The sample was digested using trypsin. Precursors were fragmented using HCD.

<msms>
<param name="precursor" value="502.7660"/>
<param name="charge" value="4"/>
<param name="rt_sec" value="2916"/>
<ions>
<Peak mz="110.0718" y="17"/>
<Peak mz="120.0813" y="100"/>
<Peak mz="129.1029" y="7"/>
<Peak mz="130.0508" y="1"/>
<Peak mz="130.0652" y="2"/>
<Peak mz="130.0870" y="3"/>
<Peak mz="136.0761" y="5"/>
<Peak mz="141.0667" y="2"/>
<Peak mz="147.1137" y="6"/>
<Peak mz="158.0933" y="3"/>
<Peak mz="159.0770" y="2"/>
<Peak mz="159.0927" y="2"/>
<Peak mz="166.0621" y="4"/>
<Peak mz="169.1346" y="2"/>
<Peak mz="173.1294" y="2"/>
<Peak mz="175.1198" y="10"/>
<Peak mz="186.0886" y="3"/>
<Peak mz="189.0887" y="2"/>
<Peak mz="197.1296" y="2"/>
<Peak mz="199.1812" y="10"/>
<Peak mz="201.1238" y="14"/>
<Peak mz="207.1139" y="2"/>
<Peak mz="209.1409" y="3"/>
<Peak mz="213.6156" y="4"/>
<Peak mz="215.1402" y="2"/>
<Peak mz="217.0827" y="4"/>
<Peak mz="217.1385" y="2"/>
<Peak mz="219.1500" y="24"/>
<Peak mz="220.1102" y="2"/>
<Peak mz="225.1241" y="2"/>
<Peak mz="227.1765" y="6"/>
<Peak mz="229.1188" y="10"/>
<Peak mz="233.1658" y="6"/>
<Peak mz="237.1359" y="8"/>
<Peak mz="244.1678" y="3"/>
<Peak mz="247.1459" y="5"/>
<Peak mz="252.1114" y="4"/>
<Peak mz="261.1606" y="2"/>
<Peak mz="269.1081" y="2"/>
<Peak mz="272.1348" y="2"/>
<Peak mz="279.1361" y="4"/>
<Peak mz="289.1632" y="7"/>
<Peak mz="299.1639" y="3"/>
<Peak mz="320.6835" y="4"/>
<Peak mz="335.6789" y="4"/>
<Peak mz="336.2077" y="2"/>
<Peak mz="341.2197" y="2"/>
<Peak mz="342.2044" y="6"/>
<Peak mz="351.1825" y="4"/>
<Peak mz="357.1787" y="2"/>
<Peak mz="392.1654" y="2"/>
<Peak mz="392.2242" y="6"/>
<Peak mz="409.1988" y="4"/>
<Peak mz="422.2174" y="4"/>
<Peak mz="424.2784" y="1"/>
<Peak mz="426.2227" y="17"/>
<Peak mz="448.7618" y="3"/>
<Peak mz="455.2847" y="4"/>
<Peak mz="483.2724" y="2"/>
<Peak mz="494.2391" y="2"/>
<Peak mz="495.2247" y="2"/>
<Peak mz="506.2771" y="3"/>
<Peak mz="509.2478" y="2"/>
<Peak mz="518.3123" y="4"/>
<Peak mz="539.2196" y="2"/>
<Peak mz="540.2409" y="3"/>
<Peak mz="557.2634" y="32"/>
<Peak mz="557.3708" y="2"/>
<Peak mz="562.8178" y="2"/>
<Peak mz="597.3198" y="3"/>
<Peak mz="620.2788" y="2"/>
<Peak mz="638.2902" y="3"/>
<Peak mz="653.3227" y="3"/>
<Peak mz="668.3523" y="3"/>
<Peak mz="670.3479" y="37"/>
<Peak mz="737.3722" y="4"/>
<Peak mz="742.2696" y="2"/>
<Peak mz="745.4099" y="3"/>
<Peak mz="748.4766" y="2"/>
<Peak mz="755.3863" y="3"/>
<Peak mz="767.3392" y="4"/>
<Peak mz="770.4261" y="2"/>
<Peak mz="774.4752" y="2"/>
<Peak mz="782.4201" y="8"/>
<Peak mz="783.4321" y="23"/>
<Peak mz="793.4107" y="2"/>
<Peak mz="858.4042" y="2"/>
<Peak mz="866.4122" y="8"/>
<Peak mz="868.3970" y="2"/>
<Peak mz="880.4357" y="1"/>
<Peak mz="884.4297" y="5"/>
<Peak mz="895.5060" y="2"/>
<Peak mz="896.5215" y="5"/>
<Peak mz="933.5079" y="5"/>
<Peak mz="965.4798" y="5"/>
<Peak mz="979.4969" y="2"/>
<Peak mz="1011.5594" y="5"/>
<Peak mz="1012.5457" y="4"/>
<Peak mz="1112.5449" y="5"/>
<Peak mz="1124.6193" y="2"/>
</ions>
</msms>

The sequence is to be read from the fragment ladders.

The precursor appears at m/z 502.7660 with charge 4+; its neutral mass is 2007.035 Da.

y series (read from the C-terminus; start 19.018, water plus a proton):
y1 175.1198: +156.1020 = R
y2 289.1632: +114.0434 = N
y3 426.2227: +137.0595 = H
y4 557.2634: +131.0407 = M
y5 670.3479: +113.0845 = L/I
y6 783.4321: +113.0842 = L/I
y7 896.5215: +113.0894 = L/I
y9 1124.6193: +228.0978 = a gap (could be D + L/I, or E + V, or M + P, or N + N, in either order)
MH+ - last y ion: 883.42 = a gap, not read here

In the b series, reading runs from the N-terminus and begins at a proton (1.007):
b2 247.1459: +246.1386 = a gap (could be F + V, in either order)
b4 483.2724: +236.1265 = a gap (could be H + V, in either order)
b5 597.3198: +114.0474 = N
b6 668.3523: +71.0325 = A
b7 755.3863: +87.0340 = S
b8 884.4297: +129.0434 = E
b10 1112.5449: +228.1152 = a gap (could be D + L/I, or E + V, in either order)

Putting the steps together: <gap 246.1386><gap 236.1265>NASE<gap 228.1152>LLLMHNR. This is not a full sequence. L is written for L/I.

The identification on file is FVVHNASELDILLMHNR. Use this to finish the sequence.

246.1386: FV, 246.137 by calculation
236.1265: VH, 236.127 by calculation
228.1152: LD, 228.111 by calculation
Calculated mass 2007.036 Da; observed 2007.035 Da.

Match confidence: 99%
Peak identities:
m/z 110.0718: imm(H)
m/z 120.0813: imm(F)
m/z 141.0667: AS-H2O internal
m/z 158.0933: y(1)-NH3+
m/z 159.0770: AS internal
m/z 175.1198: y(1)+
m/z 186.0886: NA internal
m/z 189.0887: SE-CO internal
m/z 199.1812: IL-CO internal
m/z 201.1238: LD-CO internal
m/z 209.1409: VH-CO internal
m/z 213.6156: y(3)++
m/z 217.0827: SE internal
m/z 219.1500: a(2)+
m/z 227.1765: IL internal
m/z 229.1188: LD internal
m/z 237.1359: VH internal
m/z 247.1459: b(2)+
m/z 252.1114: HN internal
m/z 269.1081: MH internal
m/z 272.1348: y(2)-NH3+
m/z 279.1361: y(4)++
m/z 289.1632: y(2)+
m/z 299.1639: b(5)++
m/z 335.6789: y(5)++
m/z 342.2044: LDI internal
m/z 392.2242: y(6)++
m/z 409.1988: y(3)-NH3+
m/z 422.2174: VHNA internal
m/z 426.2227: y(3)+
m/z 448.7618: y(7)++
m/z 483.2724: b(4)+
m/z 506.2771: y(8)++
m/z 540.2409: y(4)-NH3+
m/z 557.2634: y(4)+
m/z 562.8178: y(9)++
m/z 597.3198: b(5)+
m/z 653.3227: y(5)-NH3+
m/z 668.3523: b(6)+
m/z 670.3479: y(5)+
m/z 737.3722: b(7)-H2O+
m/z 755.3863: b(7)+
m/z 783.4321: y(6)+
m/z 866.4122: b(8)-H2O+
m/z 884.4297: b(8)+
m/z 896.5215: y(7)+
m/z 979.4969: b(9)-H2O+
m/z 1112.5449: b(10)+
m/z 1124.6193: y(9)+